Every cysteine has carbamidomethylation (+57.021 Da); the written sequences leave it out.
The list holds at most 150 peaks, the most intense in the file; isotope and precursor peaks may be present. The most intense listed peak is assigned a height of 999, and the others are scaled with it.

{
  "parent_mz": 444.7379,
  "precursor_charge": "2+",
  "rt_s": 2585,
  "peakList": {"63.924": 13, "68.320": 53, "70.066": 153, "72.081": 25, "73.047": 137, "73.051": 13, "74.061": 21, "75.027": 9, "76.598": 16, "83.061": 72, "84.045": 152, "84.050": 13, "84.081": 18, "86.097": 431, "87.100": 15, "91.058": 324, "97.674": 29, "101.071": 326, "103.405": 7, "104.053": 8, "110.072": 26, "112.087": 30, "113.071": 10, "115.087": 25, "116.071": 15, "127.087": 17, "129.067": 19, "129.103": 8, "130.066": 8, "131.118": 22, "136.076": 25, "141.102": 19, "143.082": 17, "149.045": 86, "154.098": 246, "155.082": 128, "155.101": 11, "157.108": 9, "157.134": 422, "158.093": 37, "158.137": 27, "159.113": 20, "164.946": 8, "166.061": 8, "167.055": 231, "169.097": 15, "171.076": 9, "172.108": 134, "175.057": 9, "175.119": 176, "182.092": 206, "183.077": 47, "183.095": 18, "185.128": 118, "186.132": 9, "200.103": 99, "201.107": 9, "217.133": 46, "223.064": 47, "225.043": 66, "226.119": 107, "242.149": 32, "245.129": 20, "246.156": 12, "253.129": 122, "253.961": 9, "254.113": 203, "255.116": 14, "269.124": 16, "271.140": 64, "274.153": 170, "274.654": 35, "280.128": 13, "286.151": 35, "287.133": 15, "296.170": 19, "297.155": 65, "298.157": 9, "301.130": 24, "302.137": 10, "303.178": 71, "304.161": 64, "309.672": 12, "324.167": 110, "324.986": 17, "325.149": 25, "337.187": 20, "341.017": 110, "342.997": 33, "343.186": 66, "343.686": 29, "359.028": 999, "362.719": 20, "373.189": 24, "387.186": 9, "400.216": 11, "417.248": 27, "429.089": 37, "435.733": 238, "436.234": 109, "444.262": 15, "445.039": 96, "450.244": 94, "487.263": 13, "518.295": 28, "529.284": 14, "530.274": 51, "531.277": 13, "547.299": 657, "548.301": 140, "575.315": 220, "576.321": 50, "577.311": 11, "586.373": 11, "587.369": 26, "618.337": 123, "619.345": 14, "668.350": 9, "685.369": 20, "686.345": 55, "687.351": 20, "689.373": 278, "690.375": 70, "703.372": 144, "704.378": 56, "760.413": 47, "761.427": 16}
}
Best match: QAAAPFGAR (firm, 99%)
Formula: C39H61N13O11
Monoisotopic mass: 887.4613 Da
Mass error: -0.1 ppm
Bonds covered: 8 of 8
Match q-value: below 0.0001
Protein match: Uncharacterized protein (LtaPh_2209500, A0A640KGX4)
Measured neutral mass: 887.461 Da
Fragment annotation:
- imm(P), 70.066
- imm(Q-NH3), 84.045
- a1+, 101.071
- imm(R-NH3), 112.087
- y1-H2O+, 157.108
- y1-NH3+, 158.093
- a2+, 172.108
- y1+, 175.119
- b2-H2O+, 182.092
- b2-NH3+, 183.077
- b2-H2O+ iso1, 183.095
- b2+, 200.103
- b2+ iso1, 201.107
- y2+, 246.156
- b3-H2O+, 253.129
- b3-NH3+, 254.113
- b3-NH3+ iso1, 255.116
- b3+, 271.140
- y5++, 274.153
- y5++ iso1, 274.654
- y3-NH3+, 286.151
- y3+, 303.178
- y6++, 309.672
- b4-H2O+, 324.167
- b4-NH3+, 325.149
- internal APFG, 373.189
- precursor-H2O++, 435.733
- precursor-H2O++ iso1, 436.234
- y4+, 450.244
- y5-NH3+, 530.274
- y5-NH3+ iso1, 531.277
- y5+, 547.299
- y5+ iso1, 548.301
- y6+, 618.337
- y6+ iso1, 619.345
- y7+, 689.373
- y7+ iso1, 690.375
- y8+, 760.413
Probably mixed in: ALQGTLER (2+, m/z 444.25): b2+ 185.128, y2+ 304.161, y3+ 417.248, y4+ 518.295, y5+ 575.315, y6+ 703.372

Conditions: The study's record names Leishmania tarentolae and Trypanosoma cruzi cruzi. Digestion enzyme: trypsin. Note that the data were acquired on Q Exactive with HCD fragmentation.